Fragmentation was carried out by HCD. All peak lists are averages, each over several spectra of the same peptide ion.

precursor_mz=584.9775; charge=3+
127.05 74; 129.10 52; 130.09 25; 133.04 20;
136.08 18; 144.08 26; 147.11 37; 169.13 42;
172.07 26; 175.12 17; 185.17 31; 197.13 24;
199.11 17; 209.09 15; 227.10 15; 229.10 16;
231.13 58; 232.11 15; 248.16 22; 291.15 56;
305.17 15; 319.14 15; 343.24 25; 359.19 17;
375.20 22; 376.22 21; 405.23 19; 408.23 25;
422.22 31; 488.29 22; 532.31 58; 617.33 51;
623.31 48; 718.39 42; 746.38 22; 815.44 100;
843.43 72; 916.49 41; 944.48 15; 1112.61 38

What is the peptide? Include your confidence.
[+57.0215]-NFGKHPVTPWGVQTK, 98%

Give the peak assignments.
ion	m/z
y1-H2O	129.10
y1-NH3	130.09
a1	144.08
y1	147.11
int. PV-CO	169.13
b1	172.07
int. PV	197.13
int. TP	199.11
y2	248.16
a2	291.15
b2	319.14
y3-NH3	359.19
y3	376.22
y7++	408.23
y5	532.31
b5-H2O	623.31
y6	718.39
y7	815.44
y8	916.49
y10	1112.61

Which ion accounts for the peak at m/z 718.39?
m/z 718.39 corresponds to y6, i.e. the last 6 residues (WGVQTK), charge 1+.

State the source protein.
Large ribosomal subunit protein uL2 (rplB, P60422), residues 239 to 253.

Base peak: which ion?
The signal at m/z 815.44 corresponds to y7, namely the last 7 residues (PWGVQTK), charge 1+.

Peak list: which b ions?
b1 and b2.